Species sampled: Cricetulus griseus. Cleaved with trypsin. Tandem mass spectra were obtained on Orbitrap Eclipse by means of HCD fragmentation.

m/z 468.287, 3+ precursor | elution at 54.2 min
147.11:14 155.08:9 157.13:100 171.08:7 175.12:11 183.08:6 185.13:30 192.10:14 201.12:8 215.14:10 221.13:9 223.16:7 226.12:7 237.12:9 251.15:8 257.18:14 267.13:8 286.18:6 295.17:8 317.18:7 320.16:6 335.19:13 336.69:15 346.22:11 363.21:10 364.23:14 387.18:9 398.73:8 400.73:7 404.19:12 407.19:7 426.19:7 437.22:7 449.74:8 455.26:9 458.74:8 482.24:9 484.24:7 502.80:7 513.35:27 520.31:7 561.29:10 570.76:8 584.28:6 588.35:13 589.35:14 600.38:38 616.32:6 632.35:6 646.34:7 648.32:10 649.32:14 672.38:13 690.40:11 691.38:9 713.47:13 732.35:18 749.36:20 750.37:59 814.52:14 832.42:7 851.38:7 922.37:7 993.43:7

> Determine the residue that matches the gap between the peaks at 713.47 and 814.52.
The spacing of 101.05 matches threonine (T), whose residue mass is 101.05.

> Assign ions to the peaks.
175.12 y1, 223.16 a2, 251.15 b2, 257.18 y4++, 286.18 b5-H2O++, 295.17 b5++, 336.69 b6-H2O++, 346.22 b3-H2O, 364.23 b3, 513.35 y4, 520.31 y9++, 589.35 b5, 600.38 y5, 672.38 b6-H2O, 690.40 b6, 713.47 y6, 814.52 y7

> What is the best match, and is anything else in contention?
{"HLIPQTLSPLKR": 0.99}

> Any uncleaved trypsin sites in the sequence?
1 found, after K11.